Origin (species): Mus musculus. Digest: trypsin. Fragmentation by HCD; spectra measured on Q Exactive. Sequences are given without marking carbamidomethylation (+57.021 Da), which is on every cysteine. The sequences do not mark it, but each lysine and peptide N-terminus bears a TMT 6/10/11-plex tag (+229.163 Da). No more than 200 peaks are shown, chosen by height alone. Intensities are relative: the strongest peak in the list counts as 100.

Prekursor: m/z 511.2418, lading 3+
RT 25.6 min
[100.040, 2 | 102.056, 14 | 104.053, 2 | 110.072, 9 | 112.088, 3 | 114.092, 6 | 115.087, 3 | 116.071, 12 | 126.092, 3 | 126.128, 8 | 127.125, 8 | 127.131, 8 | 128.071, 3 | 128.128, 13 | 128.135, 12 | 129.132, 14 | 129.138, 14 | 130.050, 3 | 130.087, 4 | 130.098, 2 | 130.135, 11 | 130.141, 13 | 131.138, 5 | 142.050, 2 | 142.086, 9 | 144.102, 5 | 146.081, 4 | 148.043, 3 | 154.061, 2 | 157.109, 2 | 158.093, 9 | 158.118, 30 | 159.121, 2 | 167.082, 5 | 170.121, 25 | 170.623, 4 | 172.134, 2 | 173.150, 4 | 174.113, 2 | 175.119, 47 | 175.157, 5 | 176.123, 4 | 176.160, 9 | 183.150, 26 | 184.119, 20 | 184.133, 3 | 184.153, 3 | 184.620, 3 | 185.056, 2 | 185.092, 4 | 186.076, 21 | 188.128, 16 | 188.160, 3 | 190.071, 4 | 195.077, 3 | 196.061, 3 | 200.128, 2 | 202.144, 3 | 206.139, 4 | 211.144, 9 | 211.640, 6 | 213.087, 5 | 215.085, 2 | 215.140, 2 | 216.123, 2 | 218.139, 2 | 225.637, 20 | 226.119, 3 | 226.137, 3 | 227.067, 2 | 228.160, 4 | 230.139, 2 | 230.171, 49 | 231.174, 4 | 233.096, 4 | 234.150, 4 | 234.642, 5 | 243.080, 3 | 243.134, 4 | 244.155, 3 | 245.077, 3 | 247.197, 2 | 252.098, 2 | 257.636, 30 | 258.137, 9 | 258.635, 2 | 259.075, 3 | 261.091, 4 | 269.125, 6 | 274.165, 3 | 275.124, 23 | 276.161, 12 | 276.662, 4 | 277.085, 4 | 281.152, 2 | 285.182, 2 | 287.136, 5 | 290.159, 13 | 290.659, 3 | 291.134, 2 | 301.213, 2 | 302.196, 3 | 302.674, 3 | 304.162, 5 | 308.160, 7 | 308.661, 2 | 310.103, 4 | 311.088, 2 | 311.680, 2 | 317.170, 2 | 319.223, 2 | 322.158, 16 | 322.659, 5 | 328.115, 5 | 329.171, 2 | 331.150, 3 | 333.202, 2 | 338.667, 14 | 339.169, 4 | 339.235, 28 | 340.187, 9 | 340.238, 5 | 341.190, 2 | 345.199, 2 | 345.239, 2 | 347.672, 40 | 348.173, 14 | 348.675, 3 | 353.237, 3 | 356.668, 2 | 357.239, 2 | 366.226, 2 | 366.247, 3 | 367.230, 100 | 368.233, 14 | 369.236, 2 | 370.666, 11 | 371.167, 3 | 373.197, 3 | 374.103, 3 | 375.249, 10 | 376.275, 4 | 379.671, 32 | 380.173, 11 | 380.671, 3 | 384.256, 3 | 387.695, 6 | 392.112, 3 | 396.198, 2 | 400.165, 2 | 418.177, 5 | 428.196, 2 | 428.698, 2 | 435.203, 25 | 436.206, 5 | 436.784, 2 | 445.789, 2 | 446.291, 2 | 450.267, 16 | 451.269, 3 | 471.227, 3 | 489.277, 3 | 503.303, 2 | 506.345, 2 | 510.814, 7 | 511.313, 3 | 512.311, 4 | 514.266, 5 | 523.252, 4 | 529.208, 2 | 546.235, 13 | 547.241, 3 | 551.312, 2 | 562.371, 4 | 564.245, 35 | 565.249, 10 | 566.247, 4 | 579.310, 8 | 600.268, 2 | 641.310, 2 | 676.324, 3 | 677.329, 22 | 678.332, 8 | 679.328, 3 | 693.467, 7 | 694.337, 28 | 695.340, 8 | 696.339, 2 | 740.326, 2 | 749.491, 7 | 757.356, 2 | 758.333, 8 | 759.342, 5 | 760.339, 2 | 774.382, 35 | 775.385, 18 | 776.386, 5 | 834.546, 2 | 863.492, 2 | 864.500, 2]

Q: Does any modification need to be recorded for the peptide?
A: Yep: oxidation on M2.

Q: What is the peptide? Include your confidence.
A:
* HM(+15.99)EDPLEMER, 99%

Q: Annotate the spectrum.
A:
175.119: y1+
304.162: y2+
435.203: y3+
564.245: y4+
677.329: y5+
774.382: y6+
387.695: y6++
367.230: b1+
184.119: b1++
514.266: b2+
257.636: b2++
322.158: b3++
758.333: b4+
379.671: b4++
428.196: b5++
157.109: y1-H2O+
158.093: y1-NH3+
287.136: y2-NH3+
418.177: y3-NH3+
546.235: y4-H2O+
757.356: y6-NH3+
450.267: b2-CH4SO+
579.310: b3-CH4SO+
694.337: b4-CH4SO+
740.326: b4-H2O+
370.666: b4-H2O++
339.235: a1+
183.150: internal PL-CO
185.092: internal DP-CO
211.144: internal PL
213.087: internal DP
215.140: internal LE-CO
227.067: internal ED-H2O
233.096: internal EM-CO
243.080: internal EM-H2O
243.134: internal LE
245.077: internal ED
259.075: internal M(+15.99)E-H2O
261.091: internal EM
277.085: internal M(+15.99)E
340.187: internal PLE
374.103: internal M(+15.99)ED-H2O
392.112: internal M(+15.99)ED
471.227: internal PLEM
600.268: internal PLEME
102.056: immonium E
104.053: immonium M
110.072: immonium H
112.088: immonium R-NH3
230.171: whole tag
126.128: tag reporter
127.125: tag reporter
127.131: tag reporter
128.128: tag reporter
128.135: tag reporter
129.132: tag reporter
129.138: tag reporter
130.135: tag reporter
130.141: tag reporter
131.138: tag reporter
176.123: y1+ M+1
184.153: internal PL-CO M+1
184.620: b1++ M+1
231.174: whole tag M+1
258.137: b2++ M+1
322.659: b3++ M+1
340.238: a1+ M+1
341.190: internal PLE M+1
368.233: b1+ M+1
369.236: b1+ M+2
371.167: b4-H2O++ M+1
380.173: b4++ M+1
380.671: b4++ M+2
428.698: b5++ M+1
436.206: y3+ M+1
451.269: b2-CH4SO+ M+1
547.241: y4-H2O+ M+1
565.249: y4+ M+1
566.247: y4+ M+2
678.332: y5+ M+1
695.340: b4-CH4SO+ M+1
696.339: b4-CH4SO+ M+2
759.342: b4+ M+1
760.339: b4+ M+2
775.385: y6+ M+1
776.386: y6+ M+2

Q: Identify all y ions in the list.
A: y1, y2, y3, y4, y5 and y6.

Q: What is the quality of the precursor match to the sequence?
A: The expected m/z is 511.2409, making the error +1.7 ppm.

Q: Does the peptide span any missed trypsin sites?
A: Missed sites: 0.

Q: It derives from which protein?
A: Cytoglobin (Cygb, Q9CX80), residues 65 to 74.